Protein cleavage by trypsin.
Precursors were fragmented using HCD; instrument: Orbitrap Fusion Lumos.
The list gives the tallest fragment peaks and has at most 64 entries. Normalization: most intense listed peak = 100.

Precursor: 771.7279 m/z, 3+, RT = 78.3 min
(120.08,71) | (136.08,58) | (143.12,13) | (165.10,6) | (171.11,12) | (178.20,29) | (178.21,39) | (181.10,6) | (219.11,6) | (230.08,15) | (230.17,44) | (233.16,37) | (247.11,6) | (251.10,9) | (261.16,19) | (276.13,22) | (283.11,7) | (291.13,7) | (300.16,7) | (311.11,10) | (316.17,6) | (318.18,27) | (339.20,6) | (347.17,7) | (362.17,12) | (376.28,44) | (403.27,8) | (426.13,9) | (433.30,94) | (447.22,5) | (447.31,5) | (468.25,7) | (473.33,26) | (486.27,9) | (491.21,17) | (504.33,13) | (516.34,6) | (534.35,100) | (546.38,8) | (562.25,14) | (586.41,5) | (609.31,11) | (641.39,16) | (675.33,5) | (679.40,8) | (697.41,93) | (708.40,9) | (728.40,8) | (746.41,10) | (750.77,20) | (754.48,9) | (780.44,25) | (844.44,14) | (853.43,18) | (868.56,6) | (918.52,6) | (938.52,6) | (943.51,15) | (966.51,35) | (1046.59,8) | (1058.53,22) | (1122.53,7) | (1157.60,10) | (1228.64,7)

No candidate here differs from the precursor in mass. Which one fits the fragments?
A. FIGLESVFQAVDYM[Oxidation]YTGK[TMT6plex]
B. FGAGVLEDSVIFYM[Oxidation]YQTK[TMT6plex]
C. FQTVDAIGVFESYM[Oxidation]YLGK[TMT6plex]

A fits best. In terms of matched b and y ions, the counts are 9 for A, 2 for B and 4 for C.

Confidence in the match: confident
Labelled peaks: y1+ = 376.28; y2+ = 433.30; y3+ = 534.35; y4+ = 697.41; y5+ = 844.44; y7+ = 1122.53; b2+ = 261.16; b3+ = 318.18; b7+ = 746.41; y3-H2O+ = 516.34; y4-H2O+ = 679.40; y5-CH4SO+ = 780.44; y6-CH4SO+ = 943.51; y7-CH4SO+ = 1058.53; y8-CH4SO+ = 1157.60; y9-CH4SO+ = 1228.64; b7-H2O+ = 728.40; a2+ = 233.16; internal IG-CO = 143.12; internal IG = 171.11; internal FQ = 276.13; internal YM[Oxidation]-CO = 283.11; internal GLE = 300.16; internal YM[Oxidation] = 311.11; internal FQA = 347.17; internal DYM[Oxidation] = 426.13; Imm-F = 120.08; Imm-Y = 136.08; cleaved tag = 230.17